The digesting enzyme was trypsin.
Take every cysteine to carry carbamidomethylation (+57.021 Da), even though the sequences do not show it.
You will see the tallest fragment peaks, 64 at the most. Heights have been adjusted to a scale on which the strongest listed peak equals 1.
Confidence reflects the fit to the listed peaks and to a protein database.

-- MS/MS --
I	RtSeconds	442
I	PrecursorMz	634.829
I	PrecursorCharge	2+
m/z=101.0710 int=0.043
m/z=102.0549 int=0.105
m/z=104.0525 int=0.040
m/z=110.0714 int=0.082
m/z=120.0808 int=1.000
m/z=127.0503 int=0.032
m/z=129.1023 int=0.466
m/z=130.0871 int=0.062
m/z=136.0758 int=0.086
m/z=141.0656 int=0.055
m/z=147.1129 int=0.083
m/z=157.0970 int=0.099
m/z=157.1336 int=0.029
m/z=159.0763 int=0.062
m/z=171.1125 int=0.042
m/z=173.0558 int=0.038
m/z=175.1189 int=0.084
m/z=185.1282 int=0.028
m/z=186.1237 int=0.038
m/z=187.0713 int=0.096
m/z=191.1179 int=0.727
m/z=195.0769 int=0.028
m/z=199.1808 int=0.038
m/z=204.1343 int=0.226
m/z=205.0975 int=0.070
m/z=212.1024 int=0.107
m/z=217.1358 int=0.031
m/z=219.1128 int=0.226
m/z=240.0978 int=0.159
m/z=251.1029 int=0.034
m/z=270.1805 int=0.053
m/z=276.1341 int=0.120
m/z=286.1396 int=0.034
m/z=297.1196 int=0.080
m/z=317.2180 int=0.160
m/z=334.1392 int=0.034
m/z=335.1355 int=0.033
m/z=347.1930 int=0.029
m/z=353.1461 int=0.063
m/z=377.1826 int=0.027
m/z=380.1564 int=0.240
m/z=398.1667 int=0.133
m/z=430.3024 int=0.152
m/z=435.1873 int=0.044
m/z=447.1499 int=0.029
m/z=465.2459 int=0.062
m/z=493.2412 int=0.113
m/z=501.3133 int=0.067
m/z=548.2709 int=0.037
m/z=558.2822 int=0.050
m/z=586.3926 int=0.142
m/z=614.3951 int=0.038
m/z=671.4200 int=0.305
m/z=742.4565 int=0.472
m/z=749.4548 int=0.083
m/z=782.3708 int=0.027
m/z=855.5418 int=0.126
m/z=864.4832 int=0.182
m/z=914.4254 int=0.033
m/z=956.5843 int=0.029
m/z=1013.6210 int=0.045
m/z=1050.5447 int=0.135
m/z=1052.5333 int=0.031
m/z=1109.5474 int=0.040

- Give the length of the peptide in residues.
  12 residues.

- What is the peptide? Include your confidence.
  AFGEN[Deamidated]YGVLLGK - near certain, 99%

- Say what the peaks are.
  102.0549 E immonium, 120.0808 F immonium, 129.1023 y1-H2O, 130.0871 y1-NH3, 136.0758 Y immonium, 147.1129 y1, 157.0970 internal GV, 159.0763 internal GE-CO, 171.1125 internal LG, 186.1237 y2-H2O, 187.0713 internal GE, 191.1179 a2, 204.1343 y2, 205.0975 internal FG, 219.1128 b2, 270.1805 internal GVL, 276.1341 b3, 317.2180 y3, 334.1392 internal FGE, 430.3024 y4, 435.1873 internal N[Deamidated]YGV, 586.3926 y6, 749.4548 y7, 864.4832 y8, 1050.5447 y10

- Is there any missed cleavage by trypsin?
  No site was missed.